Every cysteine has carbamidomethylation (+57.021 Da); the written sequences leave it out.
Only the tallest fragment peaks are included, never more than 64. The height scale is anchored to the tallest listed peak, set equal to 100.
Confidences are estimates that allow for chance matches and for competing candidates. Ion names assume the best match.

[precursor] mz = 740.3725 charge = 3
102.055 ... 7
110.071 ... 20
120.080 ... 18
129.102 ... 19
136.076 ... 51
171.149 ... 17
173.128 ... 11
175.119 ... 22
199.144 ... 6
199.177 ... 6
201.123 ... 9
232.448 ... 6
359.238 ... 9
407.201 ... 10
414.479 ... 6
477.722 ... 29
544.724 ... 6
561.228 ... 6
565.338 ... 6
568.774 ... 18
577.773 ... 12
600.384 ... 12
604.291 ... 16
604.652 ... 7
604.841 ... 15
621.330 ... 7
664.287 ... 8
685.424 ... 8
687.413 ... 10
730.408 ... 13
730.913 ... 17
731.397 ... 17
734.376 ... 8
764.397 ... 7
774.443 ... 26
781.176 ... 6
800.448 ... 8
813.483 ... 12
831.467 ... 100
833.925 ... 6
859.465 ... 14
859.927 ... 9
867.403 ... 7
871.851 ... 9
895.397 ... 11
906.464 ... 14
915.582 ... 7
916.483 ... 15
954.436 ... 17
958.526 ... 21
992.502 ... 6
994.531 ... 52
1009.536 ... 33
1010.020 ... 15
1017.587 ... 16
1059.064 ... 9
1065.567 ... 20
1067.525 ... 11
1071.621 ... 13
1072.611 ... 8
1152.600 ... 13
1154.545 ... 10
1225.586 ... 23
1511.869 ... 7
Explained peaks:
102.055 immonium E
110.071 immonium H
136.076 immonium Y
173.128 int LS-28
175.119 y1
201.123 int LS
359.238 y3
477.722 b8^2
568.774 b10-18^2
577.773 b10^2
600.384 y5
604.291 b11-18^2
621.330 b5
687.413 y6
734.376 y14^2
774.443 y7
831.467 y8
954.436 b8
994.531 y9
1065.567 y10
1067.525 b9
1152.600 y11
1154.545 b10
1225.586 b11
Best match: [Acetyl]-KHEALMSDLSAYGSSIQALR, 98%
Modified residues: acetylation on the N-terminus; Formula: C95H155N27O32S; Theoretical neutral mass: 2218.1052 Da; Error: -4.3 ppm; Matched intensity: 54%; Organism: Homo sapiens; Neutral mass: 2218.096 Da

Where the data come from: The analysed material came from Homo sapiens. Digestion enzyme: trypsin. The data were collected using HCD fragmentation.